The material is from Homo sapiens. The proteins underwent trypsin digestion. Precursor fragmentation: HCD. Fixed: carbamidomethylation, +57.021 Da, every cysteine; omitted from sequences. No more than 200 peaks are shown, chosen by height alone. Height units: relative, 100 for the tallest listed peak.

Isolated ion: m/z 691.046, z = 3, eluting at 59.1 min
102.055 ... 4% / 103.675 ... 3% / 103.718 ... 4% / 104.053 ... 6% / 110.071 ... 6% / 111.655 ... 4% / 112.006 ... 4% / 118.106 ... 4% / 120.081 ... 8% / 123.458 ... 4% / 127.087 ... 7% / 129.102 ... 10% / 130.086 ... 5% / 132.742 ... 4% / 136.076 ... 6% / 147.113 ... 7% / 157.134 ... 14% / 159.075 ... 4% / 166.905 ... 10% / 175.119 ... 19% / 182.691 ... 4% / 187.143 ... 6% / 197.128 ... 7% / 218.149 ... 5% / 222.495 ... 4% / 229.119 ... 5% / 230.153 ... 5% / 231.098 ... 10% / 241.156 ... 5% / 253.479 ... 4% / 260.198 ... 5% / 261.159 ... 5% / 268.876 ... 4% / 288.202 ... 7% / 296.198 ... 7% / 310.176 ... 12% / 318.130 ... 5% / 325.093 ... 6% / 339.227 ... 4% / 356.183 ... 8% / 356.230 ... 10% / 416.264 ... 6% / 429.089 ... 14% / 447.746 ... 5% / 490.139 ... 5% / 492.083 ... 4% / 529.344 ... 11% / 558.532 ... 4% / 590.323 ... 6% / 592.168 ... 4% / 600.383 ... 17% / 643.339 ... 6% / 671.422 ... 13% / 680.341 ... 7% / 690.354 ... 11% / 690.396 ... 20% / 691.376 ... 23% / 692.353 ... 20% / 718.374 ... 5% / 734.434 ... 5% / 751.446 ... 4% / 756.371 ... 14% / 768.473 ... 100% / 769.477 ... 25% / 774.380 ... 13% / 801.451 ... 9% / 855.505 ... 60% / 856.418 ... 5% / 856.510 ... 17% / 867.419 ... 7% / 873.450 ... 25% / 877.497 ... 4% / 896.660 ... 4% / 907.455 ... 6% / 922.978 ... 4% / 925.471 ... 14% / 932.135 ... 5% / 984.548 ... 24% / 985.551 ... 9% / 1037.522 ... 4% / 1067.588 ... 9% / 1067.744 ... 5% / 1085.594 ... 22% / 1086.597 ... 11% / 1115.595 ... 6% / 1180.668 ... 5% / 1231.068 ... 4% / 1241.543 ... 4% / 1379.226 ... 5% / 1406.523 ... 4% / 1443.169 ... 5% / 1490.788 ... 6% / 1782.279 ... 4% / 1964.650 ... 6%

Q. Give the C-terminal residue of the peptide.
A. R (arginine).

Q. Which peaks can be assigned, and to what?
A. 175.119 = y1 +R, 288.202 = y2 +L, 416.264 = y3 +Q, 529.344 = y4 +L, 600.383 = y5 +A, 671.422 = y6 +A, 768.473 = y7 +P, 855.505 = y8 +S, 984.548 = y9 +E, 1085.594 = y10 +T, 356.230 = b3 +(+43.01)-ALK, 643.339 = b6 +EAS, 774.380 = b7 +M, 873.450 = b8 +V, 751.446 = y7-NH3, 1067.588 = y10-H2O, 1180.668 = y11-H2O, 756.371 = b7-H2O, 856.418 = b8-NH3, 159.075 = int. AS, 231.098 = int. TE, 318.130 = int. TES, 102.055 = imm(E), 104.053 = imm(M), 769.477 = y7 iso1, 856.510 = y8 iso1, 985.551 = y9 iso1, 1086.597 = y10 iso1

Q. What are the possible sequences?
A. (+43.01)-ALKEASMVITESPAALQLR
Confidence: 99%

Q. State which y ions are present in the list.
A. y1, y2, y3, y4, y5, y6, y7, y8, y9 and y10.

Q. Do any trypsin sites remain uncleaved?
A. 1, after K3.

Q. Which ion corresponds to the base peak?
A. The signal at m/z 768.473 is annotated y7: the last 7 residues (PAALQLR), charge 1+.